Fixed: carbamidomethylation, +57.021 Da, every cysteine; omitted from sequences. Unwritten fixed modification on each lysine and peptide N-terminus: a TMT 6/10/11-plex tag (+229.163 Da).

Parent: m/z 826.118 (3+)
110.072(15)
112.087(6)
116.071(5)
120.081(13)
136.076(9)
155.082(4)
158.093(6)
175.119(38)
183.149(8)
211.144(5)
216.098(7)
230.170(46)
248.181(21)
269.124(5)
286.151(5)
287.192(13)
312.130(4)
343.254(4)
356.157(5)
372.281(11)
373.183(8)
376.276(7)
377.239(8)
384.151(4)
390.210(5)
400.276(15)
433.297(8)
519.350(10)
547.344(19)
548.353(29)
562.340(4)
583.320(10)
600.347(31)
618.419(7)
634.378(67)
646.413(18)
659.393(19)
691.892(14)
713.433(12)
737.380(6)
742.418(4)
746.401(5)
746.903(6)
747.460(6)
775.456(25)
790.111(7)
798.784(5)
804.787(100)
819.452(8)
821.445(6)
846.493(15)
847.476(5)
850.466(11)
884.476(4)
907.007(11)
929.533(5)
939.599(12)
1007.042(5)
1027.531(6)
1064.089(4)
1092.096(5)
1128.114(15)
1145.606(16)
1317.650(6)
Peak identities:
175.119  y1
390.210  y3
600.347  y5
713.433  y6
939.599  y8
548.353  y9^2
634.378  y11^2
691.892  y12^2
742.418  y13^2
287.192  b1
400.276  b2
547.344  b3
646.413  b4
775.456  b5
846.493  b6
158.093  y1-NH3
286.151  y2-NH3
373.183  y3-NH3
583.320  y5-NH3
929.533  b7-CH4SO
1145.606  b9-CH4SO
1317.650  b11-CH4SO
372.281  a2
519.350  a3
618.419  a4
747.460  a5
804.787  prec-CH4SO^3
183.149  IP-CO internal
211.144  IP internal
216.098  SQ internal
112.087  immonium R-NH3
120.081  immonium F
230.170  whole tag
Matches:
#1 GLFVEAM[+15.9949]TDGDRILIPISQR	99%
PTMs: oxidation on M7; Formula: C106[13C]4H183N28[15N]O33S; Matched intensity: 72%; Observed mass: 2475.332 Da

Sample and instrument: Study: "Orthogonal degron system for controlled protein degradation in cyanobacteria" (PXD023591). The biological source of the sample is Synechococcus elongatus PCC 7942 = FACHB-805. Conditions of this sample: strain: PCC 7942; method: TMT labelling, nanoLC-MS/MS Q Exactive HF-X, HCD DDA; mixed conditions: uninduced, 2 h induced, 4 h induced degron system (3 replicates each). Enzyme: trypsin.